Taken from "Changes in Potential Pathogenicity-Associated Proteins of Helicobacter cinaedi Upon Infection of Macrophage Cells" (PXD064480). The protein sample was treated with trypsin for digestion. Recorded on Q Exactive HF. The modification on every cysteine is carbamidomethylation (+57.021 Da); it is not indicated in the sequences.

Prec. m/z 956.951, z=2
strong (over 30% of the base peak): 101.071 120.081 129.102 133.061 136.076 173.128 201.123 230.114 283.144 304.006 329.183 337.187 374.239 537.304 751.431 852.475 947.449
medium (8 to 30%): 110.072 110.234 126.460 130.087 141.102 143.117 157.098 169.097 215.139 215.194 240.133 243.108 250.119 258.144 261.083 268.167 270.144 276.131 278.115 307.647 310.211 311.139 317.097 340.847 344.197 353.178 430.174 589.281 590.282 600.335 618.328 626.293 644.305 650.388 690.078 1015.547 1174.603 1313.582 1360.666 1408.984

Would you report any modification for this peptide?
No, there is none to report.

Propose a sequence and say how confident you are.
1. YFQNTDEYTTLYNLK [0.99]

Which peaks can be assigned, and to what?
imm(Q) at 101.071, imm(F) at 120.081, y1-H2O at 129.102, y1-NH3 at 130.087, imm(Y) at 136.076, a2 at 283.144, b2 at 311.139, y3 at 374.239, y4 at 537.304, y5 at 650.388, y6 at 751.431, y7 at 852.475, y8 at 1015.547, y11 at 1360.666

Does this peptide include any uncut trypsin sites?
No, none.